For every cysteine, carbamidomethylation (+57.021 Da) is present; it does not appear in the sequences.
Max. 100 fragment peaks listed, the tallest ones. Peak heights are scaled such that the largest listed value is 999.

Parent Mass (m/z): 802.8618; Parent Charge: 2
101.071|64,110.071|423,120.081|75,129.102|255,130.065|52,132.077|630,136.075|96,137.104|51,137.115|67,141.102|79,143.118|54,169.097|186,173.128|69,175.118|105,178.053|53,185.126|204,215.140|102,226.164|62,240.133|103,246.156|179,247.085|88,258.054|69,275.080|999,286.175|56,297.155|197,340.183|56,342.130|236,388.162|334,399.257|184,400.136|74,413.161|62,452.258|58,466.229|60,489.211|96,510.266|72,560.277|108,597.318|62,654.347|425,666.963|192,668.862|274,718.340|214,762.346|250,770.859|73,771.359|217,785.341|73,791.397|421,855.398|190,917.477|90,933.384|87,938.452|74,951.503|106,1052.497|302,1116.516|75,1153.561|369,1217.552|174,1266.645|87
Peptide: NCLTNFHGM(ox)DLTR(+10)
Estimated confidence: confident, 99%
Mods: oxidation on M9 and a heavy SILAC label on R13
Precursor mass error: -1.3 ppm
Explained intensity: 45%
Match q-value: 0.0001
Taxon: Homo sapiens
Fragment ions: 110.071 -> imm(H); 120.081 -> imm(F); 185.126 -> y1+; 247.085 -> a2+; 258.054 -> b2-NH3+; 275.080 -> b2+; 286.175 -> y2+; 388.162 -> b3+; 399.257 -> y3+; 489.211 -> b4+; 597.318 -> y5-CH4SO+; 718.340 -> y6+; 770.859 -> precursor-CH4SO++; 791.397 -> y7-CH4SO+; 855.398 -> y7+; 1116.516 -> y9+; 1153.561 -> y10-CH4SO+; 1217.552 -> y10+; 1266.645 -> y11-CH4SO+

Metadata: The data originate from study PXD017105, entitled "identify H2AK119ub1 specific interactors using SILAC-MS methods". The sample was prepared from Homo sapiens. Sample details: strain: HEK293T; material: nuclear extract pull-down; extract: mononucleosome pull-down, in-gel digest; bait: H2AK119ub1 mononucleosome and unmodified H2A mononucleosome mixed. The proteins had been digested by trypsin. Which instrument and fragmentation? Q Exactive and HCD.